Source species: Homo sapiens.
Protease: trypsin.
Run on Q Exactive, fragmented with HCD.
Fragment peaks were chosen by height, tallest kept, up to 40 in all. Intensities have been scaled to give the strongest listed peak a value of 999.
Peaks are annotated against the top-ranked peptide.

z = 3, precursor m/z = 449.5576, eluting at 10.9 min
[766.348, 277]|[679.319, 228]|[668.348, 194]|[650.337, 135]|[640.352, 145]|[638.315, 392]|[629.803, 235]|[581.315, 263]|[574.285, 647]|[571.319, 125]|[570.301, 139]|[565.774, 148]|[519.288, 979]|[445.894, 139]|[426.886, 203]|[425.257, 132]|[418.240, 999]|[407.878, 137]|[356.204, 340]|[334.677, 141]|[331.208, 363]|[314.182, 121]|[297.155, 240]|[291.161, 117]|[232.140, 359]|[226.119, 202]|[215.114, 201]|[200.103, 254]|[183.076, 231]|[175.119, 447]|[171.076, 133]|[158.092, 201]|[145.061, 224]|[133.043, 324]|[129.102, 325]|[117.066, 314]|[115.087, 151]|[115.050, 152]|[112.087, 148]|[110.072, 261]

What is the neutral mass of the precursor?
1345.651 Da, which is the difference m/z − 1.00728 multiplied by 3.

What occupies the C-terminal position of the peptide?
R (arginine).

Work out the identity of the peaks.
y1 +R 175.119
y2 +G 232.140
y3 +V 331.208
y4 +S 418.240
y5 +T 519.288
y6 +C(cam) 679.319
y7 +S 766.348
y10^2 +RPQ 574.285
y11^2 +Q 638.315
b2 +AQ 200.103
b3 +R 356.204
b5 +PQ 581.315
b5^2 291.161
b6 +S 668.348
b6^2 334.677
y1-NH3 158.092
y2-NH3 215.114
y3-NH3 314.182
y10-NH3^2 565.774
y11-NH3^2 629.803
b2-NH3 183.076
b6-H2O 650.337
a6 640.352
int PQ 226.119
R-NH3 immonium 112.087
C(cam) immonium 133.043

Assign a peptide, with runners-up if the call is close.
  AQRPQSC(cam)TSVGR 99%

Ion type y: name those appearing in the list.
y1, y2, y3, y4, y5, y6, y7, y10 and y11.

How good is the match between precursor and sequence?
The error is -0.8 ppm, given a calculated m/z of 449.5580.

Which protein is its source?
G2 and S phase-expressed protein 1 (GTSE1, Q9NYZ3), residues 491 to 502.

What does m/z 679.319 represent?
The signal at m/z 679.319 is annotated y6: the last 6 residues (CTSVGR), charge 1+.